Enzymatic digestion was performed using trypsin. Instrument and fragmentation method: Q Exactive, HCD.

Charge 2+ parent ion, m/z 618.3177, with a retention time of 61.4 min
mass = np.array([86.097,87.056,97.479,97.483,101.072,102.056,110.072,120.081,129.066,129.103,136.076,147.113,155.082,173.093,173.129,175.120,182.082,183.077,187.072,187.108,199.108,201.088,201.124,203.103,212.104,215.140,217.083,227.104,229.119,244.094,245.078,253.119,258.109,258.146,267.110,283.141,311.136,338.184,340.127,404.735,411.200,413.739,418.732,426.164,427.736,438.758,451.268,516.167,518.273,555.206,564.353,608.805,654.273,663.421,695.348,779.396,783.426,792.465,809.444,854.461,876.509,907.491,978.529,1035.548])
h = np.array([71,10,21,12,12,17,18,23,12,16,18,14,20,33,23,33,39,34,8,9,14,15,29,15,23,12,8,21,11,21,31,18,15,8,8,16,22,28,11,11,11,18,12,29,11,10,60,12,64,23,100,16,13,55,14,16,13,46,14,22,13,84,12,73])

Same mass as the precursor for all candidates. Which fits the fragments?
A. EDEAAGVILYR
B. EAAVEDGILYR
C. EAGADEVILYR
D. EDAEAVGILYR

Option C. b and y ions matched in the spectrum: 6 for A, 7 for B, 11 for C and 5 for D.

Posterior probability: 99%
Marked peaks: 86.097: immonium L/I, 101.072: internal AG-CO, 102.056: a1, 129.066: internal AG, 136.076: immonium Y, 173.093: a2, 175.120: y1, 183.077: b2-H2O, 187.072: internal AD, 201.088: b2, 201.124: internal EV-CO, 217.083: internal DE-CO, 229.119: internal EV, 244.094: internal GAD, 245.078: internal DE, 258.109: b3, 311.136: b4-H2O, 338.184: y2, 426.164: b5-H2O, 451.268: y3, 555.206: b6-H2O, 564.353: y4, 654.273: b7-H2O, 663.421: y5, 792.465: y6, 907.491: y7, 978.529: y8, 1035.548: y9